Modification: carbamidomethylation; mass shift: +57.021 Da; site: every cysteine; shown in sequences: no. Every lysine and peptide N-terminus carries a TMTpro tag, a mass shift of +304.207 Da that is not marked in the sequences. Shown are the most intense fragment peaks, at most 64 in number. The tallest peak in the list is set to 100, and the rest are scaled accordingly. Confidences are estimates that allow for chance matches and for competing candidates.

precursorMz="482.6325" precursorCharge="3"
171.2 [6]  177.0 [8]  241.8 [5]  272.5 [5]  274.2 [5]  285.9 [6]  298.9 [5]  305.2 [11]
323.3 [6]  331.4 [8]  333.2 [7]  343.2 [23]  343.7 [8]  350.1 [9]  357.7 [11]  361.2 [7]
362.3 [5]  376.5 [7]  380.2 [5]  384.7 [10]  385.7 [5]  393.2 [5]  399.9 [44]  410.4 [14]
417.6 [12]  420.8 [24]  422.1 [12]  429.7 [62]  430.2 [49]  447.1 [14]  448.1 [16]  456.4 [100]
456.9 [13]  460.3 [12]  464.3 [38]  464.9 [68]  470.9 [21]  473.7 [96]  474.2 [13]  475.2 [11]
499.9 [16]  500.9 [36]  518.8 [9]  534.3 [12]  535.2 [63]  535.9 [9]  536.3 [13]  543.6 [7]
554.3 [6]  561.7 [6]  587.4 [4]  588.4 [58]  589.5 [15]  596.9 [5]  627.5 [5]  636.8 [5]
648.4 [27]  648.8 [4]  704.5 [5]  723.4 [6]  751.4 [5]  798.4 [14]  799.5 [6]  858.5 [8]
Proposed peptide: AVLPLLSSWR, almost certain
Modified residues: only the fixed ones
Elemental formula: C62[13C]7H113N15[15N]2O16
Error: +2.1 ppm
Bonds covered: 6 of 9
Organism: Streptomyces formicae
Observed mass: 1444.876 Da
Peak annotations: y2-H2O or b4^2 343.2; y2 361.2; b5^2 399.9; y7^2 429.7; y3 448.1; b6^2 456.4; b7^2 499.9; b8-H2O^2 534.3; y4 535.2; y9^2 535.9; b3 588.4; b3 13C 589.5; y5 648.4; b5 798.4; b5 13C 799.5; y7 858.5

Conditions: Sample species: Streptomyces formicae. Enzymatic digestion was performed using trypsin. Note that the data were acquired on Orbitrap Eclipse with CID fragmentation. Fragment masses are of low resolution, good to about 0.5 m/z.